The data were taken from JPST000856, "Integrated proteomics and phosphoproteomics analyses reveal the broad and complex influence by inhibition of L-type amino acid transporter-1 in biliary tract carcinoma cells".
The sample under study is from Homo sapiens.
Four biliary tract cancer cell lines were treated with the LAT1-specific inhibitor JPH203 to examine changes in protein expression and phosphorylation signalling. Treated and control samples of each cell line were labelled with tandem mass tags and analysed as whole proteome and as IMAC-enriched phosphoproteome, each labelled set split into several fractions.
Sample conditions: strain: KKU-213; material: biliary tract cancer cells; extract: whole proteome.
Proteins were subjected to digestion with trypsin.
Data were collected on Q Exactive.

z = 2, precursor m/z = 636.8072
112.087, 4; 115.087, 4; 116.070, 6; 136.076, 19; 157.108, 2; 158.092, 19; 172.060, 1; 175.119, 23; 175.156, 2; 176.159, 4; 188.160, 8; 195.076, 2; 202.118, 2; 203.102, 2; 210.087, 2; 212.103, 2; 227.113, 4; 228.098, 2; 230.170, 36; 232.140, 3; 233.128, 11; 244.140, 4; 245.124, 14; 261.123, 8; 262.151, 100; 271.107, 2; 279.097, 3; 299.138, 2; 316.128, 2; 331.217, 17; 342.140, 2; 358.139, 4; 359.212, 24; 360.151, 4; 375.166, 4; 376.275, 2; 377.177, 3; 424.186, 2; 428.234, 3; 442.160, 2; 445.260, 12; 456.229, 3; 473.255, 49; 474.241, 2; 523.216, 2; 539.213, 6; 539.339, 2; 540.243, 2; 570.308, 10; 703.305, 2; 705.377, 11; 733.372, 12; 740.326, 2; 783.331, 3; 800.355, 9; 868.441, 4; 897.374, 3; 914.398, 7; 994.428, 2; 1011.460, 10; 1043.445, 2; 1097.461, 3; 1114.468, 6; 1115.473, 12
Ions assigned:
* 112.087 = immonium R-NH3
* 136.076 = immonium Y
* 157.108 = y1-H2O
* 158.092 = y1-NH3
* 175.119 = y1
* 212.103 = int. NP
* 230.170 = intact tag
* 233.128 = int. PY-CO
* 244.140 = y2-H2O
* 245.124 = y2-NH3
* 261.123 = int. PY
* 262.151 = y2
* 279.097 = int. YD
* 331.217 = a1
* 359.212 = b1
* 360.151 = y3-NH3
* 375.166 = int. NPY
* 377.177 = y3
* 424.186 = int. PYY
* 442.160 = int. YYD
* 445.260 = a2
* 456.229 = b2-NH3
* 473.255 = b2
* 523.216 = y4-NH3
* 539.213 = int. PYYD
* 540.243 = y4
* 570.308 = b3
* 703.305 = y5
* 705.377 = a4
* 733.372 = b4
* 783.331 = y6-NH3
* 800.355 = y6
* 897.374 = y7-NH3
* 914.398 = y7
* 994.428 = b6-NH3
* 1011.460 = b6
Peptide matches:
#1 (+229.16)-ENPYYDSR (0.99)
Mods: a TMT 6/10/11-plex tag on the N-terminus; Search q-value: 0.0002; Source protein: Clathrin heavy chain 1 (CLTC, Q00610); Neutral mass: 1271.600 Da; Residues whose order the peaks leave open: none